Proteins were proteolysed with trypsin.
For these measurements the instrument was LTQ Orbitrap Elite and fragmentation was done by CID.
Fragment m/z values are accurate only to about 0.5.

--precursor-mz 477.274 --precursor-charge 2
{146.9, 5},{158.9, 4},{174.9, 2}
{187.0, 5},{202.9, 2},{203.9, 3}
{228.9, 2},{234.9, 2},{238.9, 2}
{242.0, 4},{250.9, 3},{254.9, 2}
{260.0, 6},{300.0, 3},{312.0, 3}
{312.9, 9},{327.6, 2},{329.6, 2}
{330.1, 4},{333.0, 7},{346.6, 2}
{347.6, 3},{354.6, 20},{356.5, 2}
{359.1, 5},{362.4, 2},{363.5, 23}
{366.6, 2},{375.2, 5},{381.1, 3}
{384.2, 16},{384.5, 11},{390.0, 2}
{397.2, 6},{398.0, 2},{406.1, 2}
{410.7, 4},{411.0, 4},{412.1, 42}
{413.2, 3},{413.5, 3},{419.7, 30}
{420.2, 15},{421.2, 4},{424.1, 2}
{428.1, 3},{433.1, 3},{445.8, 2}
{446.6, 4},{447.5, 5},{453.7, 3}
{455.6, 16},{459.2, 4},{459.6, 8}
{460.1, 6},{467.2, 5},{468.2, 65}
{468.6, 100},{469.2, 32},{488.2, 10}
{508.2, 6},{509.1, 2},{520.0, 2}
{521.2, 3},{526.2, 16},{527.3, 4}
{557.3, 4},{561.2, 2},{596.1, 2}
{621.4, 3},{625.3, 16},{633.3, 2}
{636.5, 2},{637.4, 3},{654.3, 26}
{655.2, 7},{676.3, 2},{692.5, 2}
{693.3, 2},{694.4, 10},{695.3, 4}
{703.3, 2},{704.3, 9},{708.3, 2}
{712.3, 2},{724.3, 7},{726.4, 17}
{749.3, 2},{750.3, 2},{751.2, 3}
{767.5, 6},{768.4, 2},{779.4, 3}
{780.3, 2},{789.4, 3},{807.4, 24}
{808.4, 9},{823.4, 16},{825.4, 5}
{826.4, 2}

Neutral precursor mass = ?
Evaluating 2 × (m/z − 1.00728) gives 952.533 Da.

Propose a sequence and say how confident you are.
{"DALKEHLK": 0.99}

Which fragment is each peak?
b2: 187.0
y6²⁺: 384.2
y3: 397.2
y3 13C: 398.0
y7²⁺: 419.7
parent-H2O²⁺: 468.6
y4: 526.2
y4 13C: 527.3
b5: 557.3
y5: 654.3
y5 13C: 655.2
b6-H2O: 676.3
b6: 694.4
b6 13C: 695.3
y6: 767.5
y6 13C: 768.4
b7-H2O: 789.4
b7: 807.4
b7 13C: 808.4

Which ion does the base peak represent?
What appears at m/z 468.6 is parent-H2O²⁺, namely the whole peptide after loss of water.